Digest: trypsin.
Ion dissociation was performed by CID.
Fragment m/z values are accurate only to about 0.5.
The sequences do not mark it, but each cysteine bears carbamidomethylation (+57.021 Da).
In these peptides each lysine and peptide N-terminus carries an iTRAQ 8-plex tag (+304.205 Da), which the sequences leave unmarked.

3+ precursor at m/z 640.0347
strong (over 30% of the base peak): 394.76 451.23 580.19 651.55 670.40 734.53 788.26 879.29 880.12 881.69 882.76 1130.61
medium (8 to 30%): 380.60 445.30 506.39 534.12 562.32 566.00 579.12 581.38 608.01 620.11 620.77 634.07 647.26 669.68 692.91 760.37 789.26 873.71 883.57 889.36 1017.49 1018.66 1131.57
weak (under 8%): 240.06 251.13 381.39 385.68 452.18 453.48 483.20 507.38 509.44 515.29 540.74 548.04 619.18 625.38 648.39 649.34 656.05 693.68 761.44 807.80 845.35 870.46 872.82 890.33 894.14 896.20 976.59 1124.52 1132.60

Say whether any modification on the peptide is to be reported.
Nope.

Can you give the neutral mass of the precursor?
The expression (m/z − 1.00728) × 3 evaluates to 1917.082 Da.

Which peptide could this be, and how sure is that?
NDLLEQLHAEK, 99%

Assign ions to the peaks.
m/z 451.23: y_1
m/z 580.19: y_2
m/z 651.55: y_3
m/z 788.26: y_4
m/z 394.76: y_4++
m/z 515.29: y_6++
m/z 692.91: y_9++
m/z 534.12: b_2
m/z 647.26: b_3
m/z 760.37: b_4
m/z 889.36: b_5
m/z 445.30: b_5++
m/z 1017.49: b_6
m/z 509.44: b_6++
m/z 1130.61: b_7
m/z 566.00: b_7++
m/z 669.68: b_9++
m/z 734.53: b_10++
m/z 562.32: y_2-H2O
m/z 625.38: b_8-H2O++
m/z 619.18: a_3
m/z 506.39: y_6-H2O++ or a_2
m/z 452.18: y_1 isotope
m/z 581.38: y_2 isotope
m/z 648.39: b_3 isotope
m/z 761.44: b_4 isotope
m/z 789.26: y_4 isotope
m/z 890.33: b_5 isotope
m/z 1018.66: b_6 isotope
m/z 1131.57: b_7 isotope

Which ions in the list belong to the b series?
b2, b3, b4, b5, b6, b7, b9 and b10.

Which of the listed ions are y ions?
y1, y2, y3, y4, y6 and y9.

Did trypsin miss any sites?
The peptide contains none.

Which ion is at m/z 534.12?
m/z 534.12 is assigned as b_2, that is, the first 2 residues (ND), charge 1+.